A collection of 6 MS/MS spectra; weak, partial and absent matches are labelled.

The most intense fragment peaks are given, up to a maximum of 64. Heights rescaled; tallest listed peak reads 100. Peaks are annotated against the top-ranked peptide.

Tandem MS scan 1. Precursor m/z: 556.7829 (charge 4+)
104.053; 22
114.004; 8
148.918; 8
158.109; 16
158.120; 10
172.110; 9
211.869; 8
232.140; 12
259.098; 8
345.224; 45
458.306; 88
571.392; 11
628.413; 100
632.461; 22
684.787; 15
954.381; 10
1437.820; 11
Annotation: y(2) 232.140; y(3) 345.224; y(4) 458.306; y(5) 571.392; y(6) 628.413; imm. M 104.053
Top hit: TSMTEEYRVPDGMVGLIIGR
Conf.: highly likely
Other candidates: none
PTMs: none
Source protein: Far upstream element-binding protein 2 (KHSRP, Q92945)
Organism: Homo sapiens
Observed mass: 2223.102 Da

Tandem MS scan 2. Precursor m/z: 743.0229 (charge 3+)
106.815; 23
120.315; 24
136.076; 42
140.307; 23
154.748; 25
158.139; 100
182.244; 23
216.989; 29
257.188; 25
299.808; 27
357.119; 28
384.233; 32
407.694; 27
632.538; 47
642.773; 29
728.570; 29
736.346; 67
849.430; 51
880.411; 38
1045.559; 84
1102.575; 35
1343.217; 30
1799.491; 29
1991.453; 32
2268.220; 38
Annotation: y(6) 736.346; y(7) 849.430; y(9) 1045.559; y(10) 1102.575; b(3)-NH3 357.119
Top hit: QMNMSPPPGNAGPVIMSIEEK
Conf.: about even
Other candidates: none
Observed mass: 2226.047 Da

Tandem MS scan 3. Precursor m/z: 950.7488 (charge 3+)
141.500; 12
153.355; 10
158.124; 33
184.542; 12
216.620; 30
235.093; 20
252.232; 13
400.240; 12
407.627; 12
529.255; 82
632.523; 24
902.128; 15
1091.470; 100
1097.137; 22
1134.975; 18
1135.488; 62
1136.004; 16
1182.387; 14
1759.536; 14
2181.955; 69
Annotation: y(4) 529.255; y(19) 2181.955; y(19)^2+ 1091.470; a(2) 235.093
Top hit: MMYGVSPWGDSPIDFEDSAHVPC[Carbamidomethyl]PR
Conf.: about even
Other candidates: none
Observed mass: 2849.225 Da

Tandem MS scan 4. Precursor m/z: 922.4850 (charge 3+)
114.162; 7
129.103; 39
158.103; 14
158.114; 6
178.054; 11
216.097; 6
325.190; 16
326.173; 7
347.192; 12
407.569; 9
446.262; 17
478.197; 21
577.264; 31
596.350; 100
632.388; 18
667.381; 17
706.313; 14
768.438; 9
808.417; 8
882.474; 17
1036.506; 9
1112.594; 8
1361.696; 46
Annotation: y(5) 596.350; y(6) 667.381; y(7) 768.438; y(8) 882.474; internal PLN 325.190
Top hit: LSHMPPLPLNPSSNPTSLNTAPPVQR
Conf.: about even
Other candidates: none
Observed mass: 2764.433 Da

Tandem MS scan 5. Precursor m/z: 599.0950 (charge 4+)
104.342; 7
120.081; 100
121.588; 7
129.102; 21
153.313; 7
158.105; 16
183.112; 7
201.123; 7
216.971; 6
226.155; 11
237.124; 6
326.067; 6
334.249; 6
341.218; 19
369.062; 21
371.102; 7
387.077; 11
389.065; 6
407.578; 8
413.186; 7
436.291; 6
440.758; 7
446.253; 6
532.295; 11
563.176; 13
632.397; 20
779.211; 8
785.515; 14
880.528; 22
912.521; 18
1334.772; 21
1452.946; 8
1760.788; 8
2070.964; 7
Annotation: y(3) 341.218; y(9) 880.528; y(9)^2+ 440.758; y(12)^3+ 407.578; y(13) 1334.772; b(2) 201.123; b(8) 912.521; y(1)-H2O 129.102; y(2)-H2O 226.155; b(2)-H2O 183.112; internal PKPI 436.291; imm. F 120.081
Top hit: LSEPKPIFFNLNIAAAKPTPPK
Conf.: highly likely
Other candidates: none
PTMs: none
Source protein: Protein SON (SON, P18583)
Organism: Homo sapiens
Observed mass: 2392.351 Da

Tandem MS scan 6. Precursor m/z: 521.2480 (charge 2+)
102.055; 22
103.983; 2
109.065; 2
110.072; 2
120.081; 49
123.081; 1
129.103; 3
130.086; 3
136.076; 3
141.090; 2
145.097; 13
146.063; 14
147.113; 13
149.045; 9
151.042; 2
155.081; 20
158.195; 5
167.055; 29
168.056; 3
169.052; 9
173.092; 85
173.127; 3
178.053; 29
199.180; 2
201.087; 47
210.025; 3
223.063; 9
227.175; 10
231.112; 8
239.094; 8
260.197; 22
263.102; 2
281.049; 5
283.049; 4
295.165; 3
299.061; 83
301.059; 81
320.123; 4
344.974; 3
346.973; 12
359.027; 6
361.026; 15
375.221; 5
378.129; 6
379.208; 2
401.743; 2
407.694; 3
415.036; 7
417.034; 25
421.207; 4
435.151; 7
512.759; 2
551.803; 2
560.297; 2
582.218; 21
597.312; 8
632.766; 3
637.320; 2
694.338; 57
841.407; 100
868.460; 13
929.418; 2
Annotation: y(1) 147.113; y(2) 260.197; y(3) 375.221; y(5) 637.320; y(6) 694.338; y(7) 841.407; y(7)^2+ 421.207; b(2) 201.087; y(1)-H2O 129.103; y(1)-NH3 130.086; a(2) 173.092; internal DF 263.102; internal FGD 320.123; internal DFD 378.129; internal GDFD 435.151; imm. E 102.055; imm. F 120.081
Top hit: AEFGDFDIK
Conf.: almost certain
Other candidates: none
PTMs: none
Source protein: PHD finger protein 6 (PHF6, Q8IWS0)
Organism: Homo sapiens
Observed mass: 1040.481 Da

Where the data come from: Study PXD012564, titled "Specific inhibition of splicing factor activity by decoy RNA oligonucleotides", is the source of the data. organism=Homo sapiens. On-bead trypsin digestion of oligonucleotide pull-downs (DTT reduction, iodoacetamide alkylation in urea), C18 stage-tip desalting; nano-UPLC (Easy-nLC1000) with a 240-min gradient on a Q Exactive Plus, HCD; MaxQuant/Perseus label-free analysis. Protein digestion was performed with trypsin. Note that fragments of known charge are reported as if singly charged.